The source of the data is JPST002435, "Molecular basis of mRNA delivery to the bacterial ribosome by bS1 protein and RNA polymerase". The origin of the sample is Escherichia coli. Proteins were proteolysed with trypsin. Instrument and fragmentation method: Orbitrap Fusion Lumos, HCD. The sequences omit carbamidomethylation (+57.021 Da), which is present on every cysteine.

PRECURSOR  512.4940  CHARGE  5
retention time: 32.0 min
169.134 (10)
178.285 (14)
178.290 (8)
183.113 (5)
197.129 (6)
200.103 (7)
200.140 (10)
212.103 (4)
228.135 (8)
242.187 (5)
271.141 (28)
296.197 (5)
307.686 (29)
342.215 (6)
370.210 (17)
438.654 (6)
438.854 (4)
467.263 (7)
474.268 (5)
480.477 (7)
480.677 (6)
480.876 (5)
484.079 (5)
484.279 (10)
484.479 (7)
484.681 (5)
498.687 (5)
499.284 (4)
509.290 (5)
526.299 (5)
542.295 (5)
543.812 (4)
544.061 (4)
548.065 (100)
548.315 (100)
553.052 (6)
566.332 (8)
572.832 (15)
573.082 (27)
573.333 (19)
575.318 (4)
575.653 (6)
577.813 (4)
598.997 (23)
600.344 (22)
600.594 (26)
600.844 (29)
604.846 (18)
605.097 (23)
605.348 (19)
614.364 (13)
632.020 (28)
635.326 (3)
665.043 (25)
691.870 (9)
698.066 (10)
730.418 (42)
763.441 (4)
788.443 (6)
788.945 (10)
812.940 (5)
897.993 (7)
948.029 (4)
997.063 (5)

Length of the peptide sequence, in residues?
24 residues.

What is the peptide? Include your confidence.
- AAQVPVVVAVNKIDKPEADPDRVK, very high

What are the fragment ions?
y5 = 614.364, y5 2+ = 307.686, y10 2+ = 577.813, y11 2+ = 635.326, y12 2+ = 691.870, y14 2+ = 812.940, y14 3+ = 542.295, y15 3+ = 575.318, y16 2+ = 897.993, y16 3+ = 598.997, y17 3+ = 632.020, y18 2+ = 997.063, y18 3+ = 665.043, y19 3+ = 698.066, y20 3+ = 730.418, y21 3+ = 763.441, y22 5+ = 484.079, b3 = 271.141, b4 = 370.210, b5 = 467.263, b6 = 566.332, b6-H2O = 548.315, a4 = 342.215, internal VP-CO = 169.134, internal VP = 197.129, internal AQ = 200.103, internal QV-CO = 200.140, internal QV = 228.135, internal KI = 242.187, internal VPV = 296.197, y22 5+ iso1 = 484.279, y22 5+ iso2 = 484.479, y22 5+ iso3 = 484.681, y15 3+ iso1 = 575.653